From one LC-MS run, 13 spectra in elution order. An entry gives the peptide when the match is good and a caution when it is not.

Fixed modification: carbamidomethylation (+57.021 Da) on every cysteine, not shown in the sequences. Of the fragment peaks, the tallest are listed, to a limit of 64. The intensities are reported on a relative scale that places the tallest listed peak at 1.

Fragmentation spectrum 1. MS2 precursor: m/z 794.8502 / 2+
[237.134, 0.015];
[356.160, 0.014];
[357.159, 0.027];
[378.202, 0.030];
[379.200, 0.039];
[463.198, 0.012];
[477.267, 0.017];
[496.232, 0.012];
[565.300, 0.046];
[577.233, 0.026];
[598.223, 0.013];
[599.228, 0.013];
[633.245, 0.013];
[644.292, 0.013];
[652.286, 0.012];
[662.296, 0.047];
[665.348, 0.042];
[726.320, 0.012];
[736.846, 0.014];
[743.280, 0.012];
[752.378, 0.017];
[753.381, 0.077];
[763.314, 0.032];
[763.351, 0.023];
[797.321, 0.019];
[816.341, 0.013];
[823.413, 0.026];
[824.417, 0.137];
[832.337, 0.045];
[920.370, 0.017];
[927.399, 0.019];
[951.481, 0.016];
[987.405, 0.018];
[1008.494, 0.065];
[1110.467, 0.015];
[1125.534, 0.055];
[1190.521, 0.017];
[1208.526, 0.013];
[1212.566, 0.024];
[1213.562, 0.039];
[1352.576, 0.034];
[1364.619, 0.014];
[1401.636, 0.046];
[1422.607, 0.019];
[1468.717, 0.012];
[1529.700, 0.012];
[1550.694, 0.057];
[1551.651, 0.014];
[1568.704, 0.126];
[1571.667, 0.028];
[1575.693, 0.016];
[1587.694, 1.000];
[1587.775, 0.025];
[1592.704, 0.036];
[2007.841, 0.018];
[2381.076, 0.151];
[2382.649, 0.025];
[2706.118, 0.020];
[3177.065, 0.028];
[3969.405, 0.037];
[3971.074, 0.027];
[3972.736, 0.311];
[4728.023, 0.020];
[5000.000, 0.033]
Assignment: HVVCSENTPSDESK, probability 90%
Intensity explained: 5%
Order not shown by the fragments: V3-C4, S5-N7, P9-K14
What each peak is: b2 237.134, b4 496.232, y6-H2O 644.292, y6 662.296, y13²⁺ 726.320, y7 763.351, b8 927.399, y12 1352.576

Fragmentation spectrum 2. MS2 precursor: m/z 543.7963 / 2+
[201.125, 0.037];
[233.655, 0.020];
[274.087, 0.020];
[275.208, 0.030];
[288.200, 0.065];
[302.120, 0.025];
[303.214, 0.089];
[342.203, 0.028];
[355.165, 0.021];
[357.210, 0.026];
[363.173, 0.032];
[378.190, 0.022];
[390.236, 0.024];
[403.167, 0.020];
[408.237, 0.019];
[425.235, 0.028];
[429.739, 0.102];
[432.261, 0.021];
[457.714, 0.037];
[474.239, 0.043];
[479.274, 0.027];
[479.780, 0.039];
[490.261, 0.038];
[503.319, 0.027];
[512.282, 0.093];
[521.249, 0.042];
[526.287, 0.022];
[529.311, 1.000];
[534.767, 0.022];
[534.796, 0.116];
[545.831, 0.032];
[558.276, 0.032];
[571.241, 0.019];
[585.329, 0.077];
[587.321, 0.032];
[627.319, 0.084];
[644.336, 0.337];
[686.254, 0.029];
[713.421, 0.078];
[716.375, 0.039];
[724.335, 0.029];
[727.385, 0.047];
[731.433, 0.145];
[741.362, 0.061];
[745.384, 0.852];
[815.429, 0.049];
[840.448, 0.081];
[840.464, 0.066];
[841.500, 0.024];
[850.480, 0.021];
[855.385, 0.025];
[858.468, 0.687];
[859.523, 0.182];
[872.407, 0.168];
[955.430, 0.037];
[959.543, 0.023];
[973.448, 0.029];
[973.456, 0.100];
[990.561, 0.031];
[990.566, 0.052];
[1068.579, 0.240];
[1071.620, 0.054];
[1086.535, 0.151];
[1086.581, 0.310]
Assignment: EVLTDPEKR, probability 99%
Intensity explained: 60%
Order not shown by the fragments: K8-R9
What each peak is: a2 201.125, y2 303.214, b3 342.203, b4-H2O 425.235, y7²⁺ 429.739, y3 432.261, y8²⁺ 479.274, y4-NH3 512.282, y4 529.311, precursor-H2O²⁺ 534.796, b5 558.276, y5 644.336, y6 745.384, y7-H2O 840.464, y7 858.468, precursor 1086.581

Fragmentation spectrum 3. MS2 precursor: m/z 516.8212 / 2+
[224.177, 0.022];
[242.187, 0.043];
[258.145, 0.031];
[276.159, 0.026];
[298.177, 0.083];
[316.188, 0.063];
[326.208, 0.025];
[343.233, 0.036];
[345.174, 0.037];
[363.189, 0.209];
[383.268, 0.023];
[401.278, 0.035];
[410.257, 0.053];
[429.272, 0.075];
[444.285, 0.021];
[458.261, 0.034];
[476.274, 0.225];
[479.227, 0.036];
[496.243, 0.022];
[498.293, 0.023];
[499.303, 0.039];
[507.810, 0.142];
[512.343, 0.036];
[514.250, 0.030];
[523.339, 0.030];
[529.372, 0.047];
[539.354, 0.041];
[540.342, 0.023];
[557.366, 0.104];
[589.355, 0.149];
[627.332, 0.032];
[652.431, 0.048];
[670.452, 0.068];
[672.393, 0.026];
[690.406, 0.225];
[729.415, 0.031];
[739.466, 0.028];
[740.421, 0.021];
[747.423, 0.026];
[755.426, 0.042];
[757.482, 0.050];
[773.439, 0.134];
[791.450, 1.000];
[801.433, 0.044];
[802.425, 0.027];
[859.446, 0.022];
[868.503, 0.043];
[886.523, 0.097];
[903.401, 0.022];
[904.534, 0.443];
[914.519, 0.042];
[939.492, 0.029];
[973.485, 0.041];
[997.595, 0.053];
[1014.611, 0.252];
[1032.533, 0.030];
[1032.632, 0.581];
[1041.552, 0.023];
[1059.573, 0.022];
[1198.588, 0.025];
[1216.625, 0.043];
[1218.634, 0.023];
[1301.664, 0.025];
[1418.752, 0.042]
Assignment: KLTTIISEK, probability 99%
Intensity explained: 77%
Order not shown by the fragments: none
What each peak is: b2-H2O 224.177, b2 242.187, y2-H2O 258.145, y2 276.159, internal LTT-H2O 298.177, internal LTT 316.188, b3-NH3 326.208, b3 343.233, y3-H2O 345.174, y3 363.189, internal LTTI 429.272, b4 444.285, y4-H2O 458.261, y4 476.274, precursor-H2O²⁺ 507.810, a5 529.372, b5-H2O 539.354, b5-NH3 540.342, b5 557.366, y5 589.355, b6-H2O 652.431, b6 670.452, y6-H2O 672.393, y6 690.406, b7-H2O 739.466, b7 757.482, y7-H2O 773.439, y7 791.450, b8-H2O 868.503, b8 886.523, y8 904.534, precursor 1032.632

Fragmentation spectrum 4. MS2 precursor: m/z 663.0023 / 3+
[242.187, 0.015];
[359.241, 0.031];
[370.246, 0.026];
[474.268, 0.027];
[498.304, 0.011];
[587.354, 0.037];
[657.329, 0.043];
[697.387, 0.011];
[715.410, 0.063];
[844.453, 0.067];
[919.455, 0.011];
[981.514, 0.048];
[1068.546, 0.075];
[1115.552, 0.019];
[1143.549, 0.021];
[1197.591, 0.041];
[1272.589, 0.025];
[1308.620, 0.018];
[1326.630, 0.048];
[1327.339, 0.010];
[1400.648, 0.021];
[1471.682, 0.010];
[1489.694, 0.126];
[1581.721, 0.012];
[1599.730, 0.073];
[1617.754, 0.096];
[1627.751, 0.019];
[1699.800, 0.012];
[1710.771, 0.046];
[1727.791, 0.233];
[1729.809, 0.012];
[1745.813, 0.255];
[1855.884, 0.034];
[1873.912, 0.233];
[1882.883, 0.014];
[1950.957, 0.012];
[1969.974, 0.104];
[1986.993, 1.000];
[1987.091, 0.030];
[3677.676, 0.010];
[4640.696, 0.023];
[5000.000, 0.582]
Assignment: LKQQYEESHEQIDALR, probability 50%; IKQQYEESHEQIDALR, probability 50%
The sequence fits with Ile and with Leu.
What each peak is, assuming the first: b2 242.187, y3 359.241, b3 370.246, y4 474.268, b4 498.304, y5 587.354, precursor-NH3³⁺ 657.329, y6 715.410, y7 844.453, b7 919.455, y8 981.514, y9 1068.546, a9 1115.552, b9 1143.549, y10 1197.591, b10 1272.589, y11-H2O 1308.620, y11 1326.630, b11 1400.648, y12-H2O 1471.682, y12 1489.694, y13-H2O 1599.730, y13 1617.754, b14 1699.800, y14-H2O 1727.791, y14 1745.813, y15-H2O 1855.884, y15 1873.912, precursor 1986.993

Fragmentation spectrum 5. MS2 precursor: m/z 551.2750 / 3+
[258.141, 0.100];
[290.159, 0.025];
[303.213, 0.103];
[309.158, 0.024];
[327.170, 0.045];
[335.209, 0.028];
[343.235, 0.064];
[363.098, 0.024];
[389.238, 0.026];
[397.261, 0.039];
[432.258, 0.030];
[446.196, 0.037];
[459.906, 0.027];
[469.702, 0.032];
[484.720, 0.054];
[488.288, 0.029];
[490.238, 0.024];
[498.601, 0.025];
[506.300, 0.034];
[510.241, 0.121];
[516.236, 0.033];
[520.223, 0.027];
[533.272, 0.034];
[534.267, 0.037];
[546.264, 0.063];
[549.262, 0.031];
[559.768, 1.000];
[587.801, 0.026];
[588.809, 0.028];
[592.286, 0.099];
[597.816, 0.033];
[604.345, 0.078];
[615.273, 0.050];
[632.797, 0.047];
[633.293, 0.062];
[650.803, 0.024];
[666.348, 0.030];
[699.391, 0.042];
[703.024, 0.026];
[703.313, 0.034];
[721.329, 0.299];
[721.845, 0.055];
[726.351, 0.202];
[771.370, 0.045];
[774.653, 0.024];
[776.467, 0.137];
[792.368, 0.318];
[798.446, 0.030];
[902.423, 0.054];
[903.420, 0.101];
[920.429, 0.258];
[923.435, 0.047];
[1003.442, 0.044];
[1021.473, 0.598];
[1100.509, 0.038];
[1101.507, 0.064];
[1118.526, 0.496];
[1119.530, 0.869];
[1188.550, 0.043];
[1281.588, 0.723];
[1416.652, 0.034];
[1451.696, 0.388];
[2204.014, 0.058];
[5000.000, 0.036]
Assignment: SLGLYPTQAECEKR, probability 50%; SLGIYPTQAECEKR, probability 50%
The sequence fits with Ile and with Leu.
What each peak is, assuming the first: y2 303.213, y3 432.258, y9²⁺ 559.768, y4 592.286, y5-H2O 703.313, y5 721.329, y12²⁺ 726.351, y6 792.368, y7-H2O 902.423, y7 920.429, y8 1021.473, y9-H2O 1100.509, y9-NH3 1101.507, y9 1118.526, y10 1281.588, y12 1451.696

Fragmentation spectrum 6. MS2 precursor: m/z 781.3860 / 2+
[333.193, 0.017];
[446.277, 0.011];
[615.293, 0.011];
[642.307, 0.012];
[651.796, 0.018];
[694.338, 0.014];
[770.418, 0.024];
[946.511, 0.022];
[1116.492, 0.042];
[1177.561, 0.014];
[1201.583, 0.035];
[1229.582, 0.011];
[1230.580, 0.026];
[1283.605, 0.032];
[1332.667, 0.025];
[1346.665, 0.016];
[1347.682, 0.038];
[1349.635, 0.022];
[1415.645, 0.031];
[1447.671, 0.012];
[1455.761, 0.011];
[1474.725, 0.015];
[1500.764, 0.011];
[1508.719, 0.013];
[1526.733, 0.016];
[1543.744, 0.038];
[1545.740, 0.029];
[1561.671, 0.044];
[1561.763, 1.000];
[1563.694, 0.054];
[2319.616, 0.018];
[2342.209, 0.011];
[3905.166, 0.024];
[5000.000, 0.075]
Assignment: SQGIDDTRENIWK, probability 90%
Intensity explained: 68%
Order not shown by the fragments: G3-D6, T7-N10
What each peak is: y2 333.193, y3 446.277, b11²⁺ 615.293, y7 946.511, b10 1116.492, a11 1201.583, b11 1229.582, y11 1346.665, b12 1415.645, y12 1474.725, precursor 1561.763

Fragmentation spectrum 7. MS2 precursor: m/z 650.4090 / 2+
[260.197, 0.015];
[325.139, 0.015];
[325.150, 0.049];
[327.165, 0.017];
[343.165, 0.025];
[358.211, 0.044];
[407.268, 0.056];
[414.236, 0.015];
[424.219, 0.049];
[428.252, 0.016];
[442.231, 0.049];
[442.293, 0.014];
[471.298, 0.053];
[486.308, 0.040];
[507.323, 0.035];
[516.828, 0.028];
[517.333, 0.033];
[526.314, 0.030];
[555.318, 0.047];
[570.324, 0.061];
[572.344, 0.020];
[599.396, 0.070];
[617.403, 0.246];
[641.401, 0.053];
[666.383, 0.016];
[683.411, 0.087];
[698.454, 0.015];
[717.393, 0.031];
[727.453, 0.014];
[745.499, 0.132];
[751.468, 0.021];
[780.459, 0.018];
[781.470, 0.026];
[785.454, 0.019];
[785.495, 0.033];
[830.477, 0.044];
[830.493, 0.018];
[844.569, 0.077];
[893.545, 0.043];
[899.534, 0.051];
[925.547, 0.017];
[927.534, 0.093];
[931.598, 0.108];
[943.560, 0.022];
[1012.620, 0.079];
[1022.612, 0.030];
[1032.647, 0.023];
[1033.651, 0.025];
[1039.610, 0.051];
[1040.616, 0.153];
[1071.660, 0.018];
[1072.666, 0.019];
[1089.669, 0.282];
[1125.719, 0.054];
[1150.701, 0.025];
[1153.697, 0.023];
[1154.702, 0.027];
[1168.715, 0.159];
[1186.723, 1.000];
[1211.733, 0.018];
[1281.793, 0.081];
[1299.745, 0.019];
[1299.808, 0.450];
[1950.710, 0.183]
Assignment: LPGTSVKPIFLK, probability 99%
Intensity explained: 75%
Order not shown by the fragments: none
What each peak is: y2 260.197, internal PGTS 343.165, internal PIF 358.211, y3 407.268, internal PGTSV 442.231, internal PIFL 471.298, internal KPIF 486.308, y9²⁺ 516.828, y9²⁺ M+1 517.333, b6 555.318, internal PGTSVK 570.324, y5 617.403, precursor-H2O²⁺ 641.401, b7-NH3 666.383, b7 683.411, y6 745.499, b8 780.459, y7 844.569, b9 893.545, y8 931.598, a10 1012.620, b10-H2O 1022.612, y9 1032.647, y9 M+1 1033.651, b10 1040.616, y10-H2O 1071.660, y10-H2O M+1 1072.666, y10 1089.669, b11 1153.697, b11 M+1 1154.702, y11-H2O 1168.715, y11 1186.723, precursor 1299.808

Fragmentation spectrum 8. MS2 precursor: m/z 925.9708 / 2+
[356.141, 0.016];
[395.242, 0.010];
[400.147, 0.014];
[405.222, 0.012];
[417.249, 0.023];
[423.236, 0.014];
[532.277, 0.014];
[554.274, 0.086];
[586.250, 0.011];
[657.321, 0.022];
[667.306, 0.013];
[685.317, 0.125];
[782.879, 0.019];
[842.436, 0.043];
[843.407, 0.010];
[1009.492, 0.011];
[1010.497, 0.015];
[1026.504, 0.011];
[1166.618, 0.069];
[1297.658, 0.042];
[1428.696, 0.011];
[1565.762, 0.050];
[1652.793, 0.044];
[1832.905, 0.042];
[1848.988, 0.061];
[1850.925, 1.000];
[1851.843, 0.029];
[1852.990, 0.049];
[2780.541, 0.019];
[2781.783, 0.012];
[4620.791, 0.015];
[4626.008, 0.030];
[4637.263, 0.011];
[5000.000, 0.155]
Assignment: VVSHMMPNLPNVDLER, probability 99%
Intensity explained: 77%
Order not shown by the fragments: P7-L9, P10-V12, L14-R16
What each peak is: internal SHM 356.141, a4 395.242, internal HMM 400.147, b4-H2O 405.222, y3 417.249, b4 423.236, y4 532.277, b5 554.274, a6 657.321, b6-H2O 667.306, b6 685.317, y7 842.436, b9 1009.492, y10 1166.618, y11 1297.658, y12 1428.696, y13 1565.762, y14 1652.793, precursor 1850.925

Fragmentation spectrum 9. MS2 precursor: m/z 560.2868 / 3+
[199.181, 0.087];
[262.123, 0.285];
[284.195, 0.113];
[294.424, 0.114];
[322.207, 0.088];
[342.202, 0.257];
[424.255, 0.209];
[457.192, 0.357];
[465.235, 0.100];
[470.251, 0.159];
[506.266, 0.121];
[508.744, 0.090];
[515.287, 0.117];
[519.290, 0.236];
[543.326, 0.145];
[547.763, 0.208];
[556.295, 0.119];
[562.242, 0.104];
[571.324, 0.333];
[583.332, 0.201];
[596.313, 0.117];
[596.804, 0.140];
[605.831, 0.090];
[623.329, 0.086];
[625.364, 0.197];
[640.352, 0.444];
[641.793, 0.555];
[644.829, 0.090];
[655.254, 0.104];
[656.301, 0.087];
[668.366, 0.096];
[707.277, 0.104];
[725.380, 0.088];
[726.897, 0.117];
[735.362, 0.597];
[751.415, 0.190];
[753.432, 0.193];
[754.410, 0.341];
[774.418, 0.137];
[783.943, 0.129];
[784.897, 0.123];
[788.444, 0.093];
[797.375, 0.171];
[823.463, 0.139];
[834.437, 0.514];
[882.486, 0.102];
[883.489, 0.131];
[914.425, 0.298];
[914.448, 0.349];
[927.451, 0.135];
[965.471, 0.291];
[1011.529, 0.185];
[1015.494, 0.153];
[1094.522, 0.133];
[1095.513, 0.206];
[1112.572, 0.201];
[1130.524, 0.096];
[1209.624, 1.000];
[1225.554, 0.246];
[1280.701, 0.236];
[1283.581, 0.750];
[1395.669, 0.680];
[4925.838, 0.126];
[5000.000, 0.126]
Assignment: GLLIGMEMVTDKESR, probability 99%
Intensity explained: 26%
Order not shown by the fragments: G1-L3, T10-D11, E13-R15
What each peak is: b3 284.195, y4 519.290, y9²⁺ 547.763, y11²⁺ 641.793, b12²⁺ 644.829, y6 735.362, y7 834.437, y8 965.471, y9 1094.522, y10 1225.554, y12 1395.669

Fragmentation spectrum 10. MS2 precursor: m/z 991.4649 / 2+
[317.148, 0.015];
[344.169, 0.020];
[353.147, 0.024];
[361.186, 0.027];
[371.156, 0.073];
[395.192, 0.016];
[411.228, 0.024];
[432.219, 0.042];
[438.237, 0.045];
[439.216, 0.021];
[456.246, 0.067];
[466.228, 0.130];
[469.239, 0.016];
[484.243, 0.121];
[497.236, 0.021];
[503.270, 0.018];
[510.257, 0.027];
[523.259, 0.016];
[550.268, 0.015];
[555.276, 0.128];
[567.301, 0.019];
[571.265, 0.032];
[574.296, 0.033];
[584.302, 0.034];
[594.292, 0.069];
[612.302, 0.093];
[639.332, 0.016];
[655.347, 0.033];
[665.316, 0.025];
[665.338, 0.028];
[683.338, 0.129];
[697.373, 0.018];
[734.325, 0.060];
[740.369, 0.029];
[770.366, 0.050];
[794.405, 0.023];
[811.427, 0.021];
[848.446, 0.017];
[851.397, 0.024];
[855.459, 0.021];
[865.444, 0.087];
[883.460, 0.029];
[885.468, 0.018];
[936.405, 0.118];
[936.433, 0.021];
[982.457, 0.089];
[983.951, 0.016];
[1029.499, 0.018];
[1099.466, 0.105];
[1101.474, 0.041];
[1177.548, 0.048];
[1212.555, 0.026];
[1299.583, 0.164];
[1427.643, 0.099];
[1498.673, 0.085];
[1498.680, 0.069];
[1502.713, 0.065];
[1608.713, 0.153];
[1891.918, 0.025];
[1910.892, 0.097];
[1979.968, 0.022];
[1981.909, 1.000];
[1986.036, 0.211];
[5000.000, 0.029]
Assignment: APDSIAGASIYMACAAAGER, probability 99%
Intensity explained: 72%
Order not shown by the fragments: P2-S4, G18-R20
What each peak is: b4-H2O 353.147, y3 361.186, b4 371.156, y4 432.219, a5 456.246, b5-H2O 466.228, b5 484.243, b6 555.276, y6 574.296, a7 584.302, b7-H2O 594.292, b7 612.302, a8 655.347, b8-H2O 665.316, b8 683.338, y7 734.325, b9 770.366, a10 855.459, b10-H2O 865.444, b10 883.460, y9 936.405, precursor-H2O²⁺ 982.457, y10 1099.466, b12 1177.548, y11 1212.555, y12 1299.583, y14 1427.643, y15 1498.680, y19 1910.892, precursor 1981.909

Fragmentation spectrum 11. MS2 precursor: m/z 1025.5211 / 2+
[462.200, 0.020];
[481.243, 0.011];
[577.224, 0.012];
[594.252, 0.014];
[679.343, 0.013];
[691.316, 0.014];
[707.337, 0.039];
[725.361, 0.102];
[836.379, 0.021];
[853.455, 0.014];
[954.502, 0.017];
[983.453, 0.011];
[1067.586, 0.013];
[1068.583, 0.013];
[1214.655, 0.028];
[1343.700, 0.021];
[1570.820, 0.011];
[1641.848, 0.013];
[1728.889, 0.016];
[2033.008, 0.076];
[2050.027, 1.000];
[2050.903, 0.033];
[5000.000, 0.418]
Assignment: TGYSANIEFLTKPFYNGK, probability 99%
Intensity explained: 72%
Order not shown by the fragments: T1-Y3, P13-F14, Y15-K18
What each peak is: b5-H2O 462.200, y4 481.243, b6-NH3 577.224, b6 594.252, a7 679.343, b7 707.337, y6 725.361, b8 836.379, y7 853.455, y8 954.502, b9 983.453, y9 1067.586, y9 M+1 1068.583, y10 1214.655, y11 1343.700, y13 1570.820, y14 1641.848, y15 1728.889, precursor 2050.027

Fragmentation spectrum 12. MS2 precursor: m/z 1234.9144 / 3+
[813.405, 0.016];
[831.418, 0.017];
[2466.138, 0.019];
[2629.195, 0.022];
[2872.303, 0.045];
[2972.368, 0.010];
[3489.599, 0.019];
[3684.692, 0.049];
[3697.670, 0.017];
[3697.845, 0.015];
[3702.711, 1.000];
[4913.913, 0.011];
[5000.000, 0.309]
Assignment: VNSTQTTVGWYSTGADM[Oxidation]ISGANLIHEFYTHETR, probability 60%; anything else, probability 40%
What each peak is: b8-H2O 813.405, b8 831.418, y22 2466.138, y23 2629.195, y25 2872.303, y31 3489.599, precursor 3702.711

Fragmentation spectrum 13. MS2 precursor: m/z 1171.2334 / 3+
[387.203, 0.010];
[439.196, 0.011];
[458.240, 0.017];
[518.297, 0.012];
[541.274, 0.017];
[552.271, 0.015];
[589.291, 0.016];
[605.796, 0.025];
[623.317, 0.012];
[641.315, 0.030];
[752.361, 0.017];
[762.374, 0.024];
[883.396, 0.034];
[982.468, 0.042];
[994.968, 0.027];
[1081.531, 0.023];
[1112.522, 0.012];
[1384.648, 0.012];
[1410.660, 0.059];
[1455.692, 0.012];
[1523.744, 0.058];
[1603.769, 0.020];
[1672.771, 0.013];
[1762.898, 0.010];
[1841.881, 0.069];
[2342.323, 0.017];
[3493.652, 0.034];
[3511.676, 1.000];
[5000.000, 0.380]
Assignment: HSVDLAEMVVEAEIFPAAFACLNDTDEYVKK, probability 90%
Intensity explained: 74%
Order not shown by the fragments: H1-D4, L5-A6, P16-F19, C21-K31
What each peak is: internal FPAA 387.203, b4 439.196, internal PAAFA 458.240, b10²⁺ 541.274, b11²⁺ 605.796, b6 623.317, b12²⁺ 641.315, b7 752.361, b14²⁺ 762.374, b8 883.396, b9 982.468, y17²⁺ 994.968, b10 1081.531, y11 1384.648, b13 1410.660, y12 1455.692, b14 1523.744, y16 1841.881, precursor 3511.676

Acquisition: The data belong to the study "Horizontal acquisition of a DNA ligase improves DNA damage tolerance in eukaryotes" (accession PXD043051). Sample from Adineta vaga. The sample: material: whole animal soluble protein extract. Protease used: trypsin. The data come from timsTOF Pro.